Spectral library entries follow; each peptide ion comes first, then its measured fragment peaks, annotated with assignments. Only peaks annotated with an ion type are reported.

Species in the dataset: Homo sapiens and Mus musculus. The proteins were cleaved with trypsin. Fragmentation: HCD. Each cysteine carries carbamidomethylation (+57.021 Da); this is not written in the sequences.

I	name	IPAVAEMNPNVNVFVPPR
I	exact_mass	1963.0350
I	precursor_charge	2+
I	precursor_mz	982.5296
|m/z|интенсивность|отнесение|
|---|---|---|
|120.081|51|immonium F|
|175.119|36|y1|
|183.149|22|a2|
|211.144|26|b2|
|268.166|39|PAV internal|
|282.181|41|b3|
|339.203|24|PAVA internal|
|369.225|100|y3|
|468.245|18|PAVAE internal|
|581.323|18|b6|
|712.365|17|b7|
|1138.644|85|y10|
|1252.679|31|y11|
|1383.700|27|y12|
|1512.751|16|y13|
|1583.806|30|y14|
$$$$
Assignment confidence: 99%

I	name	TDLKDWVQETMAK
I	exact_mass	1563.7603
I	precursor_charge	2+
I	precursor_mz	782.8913
|m/z|интенсивность|отнесение|
|---|---|---|
|101.071|6|immonium Q|
|102.055|5|immonium E|
|104.053|6|immonium M|
|129.103|100|y1-H2O|
|130.087|14|y1-NH3|
|147.113|25|y1|
|159.092|18|immonium W|
|189.087|6|a2|
|200.140|7|y2-H2O|
|201.124|10|y2-NH3|
|217.082|26|b2|
|218.150|19|y2|
|228.135|7|VQ internal|
|242.186|15|LK internal|
|244.130|4|KD internal|
|258.108|5|QE internal|
|302.114|7|DW internal|
|330.168|6|b3|
|349.191|10|y3|
|357.213|5|DLK internal|
|450.237|15|y4|
|555.275|5|b5-H2O|
|573.290|14|b5|
|579.283|11|y5|
|618.311|16|y10++|
|674.849|15|y11++|
|675.353|15|y11++ 13C|
|707.341|15|y6|
|759.362|5|b6|
|773.876|4|precursor-H2O++|
|806.408|15|y7|
|858.441|6|b7|
|992.486|21|y8|
|1107.515|39|y9|
|1235.614|11|y10|
$$$$
Assignment confidence: 99%

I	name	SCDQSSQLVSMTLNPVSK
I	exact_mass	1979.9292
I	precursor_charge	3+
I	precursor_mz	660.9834
|m/z|интенсивность|отнесение|
|---|---|---|
|101.071|34|immonium Q|
|104.053|40|immonium M|
|129.103|50|y1-H2O|
|130.086|19|y1-NH3|
|147.113|39|y1|
|234.147|20|y2|
|316.188|100|y3-NH3|
|430.267|43|y4|
|544.311|22|y5|
|657.399|19|y6|
|758.446|33|y7|
|793.269|21|b7|
|889.480|19|y8|
|906.374|15|b8|
|976.518|56|y9|
$$$$
Assignment confidence: 99%

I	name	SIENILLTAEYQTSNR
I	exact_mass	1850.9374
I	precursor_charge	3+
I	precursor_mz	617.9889
|m/z|интенсивность|отнесение|
|---|---|---|
|101.071|20|immonium Q|
|102.055|19|immonium E|
|136.076|100|immonium Y|
|173.129|72|a2|
|175.119|27|y1|
|201.124|33|b2|
|294.148|9|y5-H2O++|
|357.176|11|IEN internal|
|376.193|12|y3|
|444.211|8|b4|
|477.243|32|y4|
|540.265|7|b5-NH3|
|557.291|10|b5|
|588.278|8|y5-NH3|
|605.301|24|y5|
|768.366|31|y6|
|897.411|17|y7|
|968.441|10|y8|
|1069.485|12|y9|
$$$$
Assignment confidence: 99%